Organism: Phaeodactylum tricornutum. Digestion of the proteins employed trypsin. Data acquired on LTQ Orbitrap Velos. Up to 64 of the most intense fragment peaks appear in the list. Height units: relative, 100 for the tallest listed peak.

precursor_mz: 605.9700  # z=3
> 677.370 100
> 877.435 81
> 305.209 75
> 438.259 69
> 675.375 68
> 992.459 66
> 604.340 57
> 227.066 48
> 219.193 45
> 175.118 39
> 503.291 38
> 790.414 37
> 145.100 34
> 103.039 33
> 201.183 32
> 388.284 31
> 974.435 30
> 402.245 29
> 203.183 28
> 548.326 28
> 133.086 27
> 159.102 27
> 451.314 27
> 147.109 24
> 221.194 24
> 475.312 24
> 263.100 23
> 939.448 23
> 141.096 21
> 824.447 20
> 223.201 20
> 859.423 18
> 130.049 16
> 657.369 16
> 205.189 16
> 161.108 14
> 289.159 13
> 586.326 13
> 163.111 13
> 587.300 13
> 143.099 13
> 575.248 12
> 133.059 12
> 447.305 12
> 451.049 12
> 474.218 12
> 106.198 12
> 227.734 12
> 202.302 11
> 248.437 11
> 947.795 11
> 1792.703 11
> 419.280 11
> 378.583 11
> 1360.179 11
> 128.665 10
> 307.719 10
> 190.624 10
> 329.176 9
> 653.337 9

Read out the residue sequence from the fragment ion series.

Converting the precursor at m/z 605.9700 (3+) to neutral mass gives 1814.888 Da.

y series from the C-terminal end, starting value H2O + H+ (19.018):
y1 175.118: +156.100 = R
y2 289.159: +114.041 = N
y3 402.245: +113.086 = L/I
y4 503.291: +101.046 = T
y5 604.340: +101.049 = T
y6 675.375: +71.035 = A
y7 790.414: +115.039 = D
y8 877.435: +87.021 = S
y9 992.459: +115.024 = D
End of the y ladder to MH+: 823.44 = a gap, left open

b series, N-terminal end first, starting from the mass of a proton (1.007):
b1 130.049: +129.042 = a gap consistent with E
b3 677.370: +547.321 = a gap, perhaps D + K(+304.21)
b4 824.447: +147.077 = F

These singly charged ions give only part of the sequence: {129.042}{547.321}FDSDATTLNR. L is written for L/I.

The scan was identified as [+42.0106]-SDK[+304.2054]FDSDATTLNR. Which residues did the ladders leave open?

[+42.0106]-S accounts for the 129.042 gap (calc. 129.043).
DK[+304.2054] accounts for the 547.321 gap (calc. 547.327).
Whole peptide: calculated 1814.895 Da, measured 1814.888.

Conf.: very high, 99%
Labelled peaks: 130.049 -> b_1 | 175.118 -> y_1 | 227.066 -> b_2-H2O | 263.100 -> int FD | 289.159 -> y_2 | 305.209 -> intact tag | 402.245 -> y_3 | 503.291 -> y_4 | 586.326 -> y_5-H2O | 604.340 -> y_5 | 657.369 -> y_6-H2O | 675.375 -> y_6 | 677.370 -> b_3 | 790.414 -> y_7 | 824.447 -> b_4 | 859.423 -> y_8-H2O | 877.435 -> y_8 | 974.435 -> y_9-H2O | 992.459 -> y_9